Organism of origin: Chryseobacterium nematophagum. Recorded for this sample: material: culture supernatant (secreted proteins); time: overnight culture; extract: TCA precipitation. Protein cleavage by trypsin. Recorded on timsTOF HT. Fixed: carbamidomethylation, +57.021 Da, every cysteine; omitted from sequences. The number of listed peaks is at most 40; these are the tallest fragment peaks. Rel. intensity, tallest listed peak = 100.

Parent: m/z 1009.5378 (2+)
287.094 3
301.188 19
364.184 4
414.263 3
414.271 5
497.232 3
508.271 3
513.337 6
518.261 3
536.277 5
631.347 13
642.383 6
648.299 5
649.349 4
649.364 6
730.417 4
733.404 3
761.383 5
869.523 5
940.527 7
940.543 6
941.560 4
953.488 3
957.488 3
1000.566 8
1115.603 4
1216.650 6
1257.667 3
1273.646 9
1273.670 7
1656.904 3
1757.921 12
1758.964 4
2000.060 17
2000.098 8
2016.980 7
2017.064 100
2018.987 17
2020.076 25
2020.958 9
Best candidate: IFTGNDLGM[Oxidation]LANIEVIPGK
Conf.: 0.50
Also possible: IFTGNDLGM[Oxidation]LANIEVLPGK (0.50)
Neutral mass: 2017.061 Da
Peaks accounted for (first sequence):
287.094 3 unassigned
301.188 19 y3
364.184 4 unassigned
414.263 3 unassigned
414.271 5 y4
497.232 3 unassigned
508.271 3 unassigned
513.337 6 y5
518.261 3 unassigned
536.277 5 unassigned
631.347 13 unassigned
642.383 6 y6
648.299 5 b6
649.349 4 unassigned
649.364 6 unassigned
730.417 4 unassigned
733.404 3 unassigned
761.383 5 b7
869.523 5 y8
940.527 7 unassigned
940.543 6 y9
941.560 4 unassigned
953.488 3 unassigned
957.488 3 unassigned
1000.566 8 unassigned
1115.603 4 unassigned
1216.650 6 unassigned
1257.667 3 y12
1273.646 9 unassigned
1273.670 7 unassigned
1656.904 3 unassigned
1757.921 12 y17
1758.964 4 unassigned
2000.060 17 unassigned
2000.098 8 unassigned
2016.980 7 unassigned
2017.064 100 unassigned
2018.987 17 unassigned
2020.076 25 unassigned
2020.958 9 unassigned